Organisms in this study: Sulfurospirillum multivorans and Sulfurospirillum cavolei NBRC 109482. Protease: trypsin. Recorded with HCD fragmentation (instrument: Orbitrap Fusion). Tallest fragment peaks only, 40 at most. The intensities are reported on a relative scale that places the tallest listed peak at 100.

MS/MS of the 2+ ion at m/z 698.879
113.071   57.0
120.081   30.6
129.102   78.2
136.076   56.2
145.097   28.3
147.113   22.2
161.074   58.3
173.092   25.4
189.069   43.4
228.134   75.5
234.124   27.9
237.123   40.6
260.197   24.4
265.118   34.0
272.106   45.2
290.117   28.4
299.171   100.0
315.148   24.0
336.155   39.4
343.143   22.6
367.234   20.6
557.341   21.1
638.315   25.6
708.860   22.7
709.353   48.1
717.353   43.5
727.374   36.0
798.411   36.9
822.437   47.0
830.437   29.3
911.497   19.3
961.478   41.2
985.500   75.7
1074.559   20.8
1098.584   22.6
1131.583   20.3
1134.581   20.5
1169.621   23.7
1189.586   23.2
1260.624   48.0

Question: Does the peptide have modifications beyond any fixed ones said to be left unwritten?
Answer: Negative.

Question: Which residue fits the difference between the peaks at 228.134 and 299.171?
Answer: A difference of 71.037 is observed; it matches alanine (A), residue mass 71.037.

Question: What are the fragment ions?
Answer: 147.113 [y1], 638.315 [y5], 709.353 [y6], 822.437 [y7], 985.500 [y8], 1098.584 [y9], 1169.621 [y10], 228.134 [b2], 299.171 [b3], 129.102 [y1-H2O], 136.076 [imm Y]

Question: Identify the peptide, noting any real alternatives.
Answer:
* INALYLAYQEAK, 0.99
Probable second peptide in the scan: GMTASTEGVADYLAHNSEKL, charge 3, m/z 698.67; its peaks: 189.069 [b2], 260.197 [y2], 290.117 [b3], 727.374 [y6], 798.411 [y7], 911.497 [y8], 1074.559 [y9], 1189.586 [y10], 1260.624 [y11]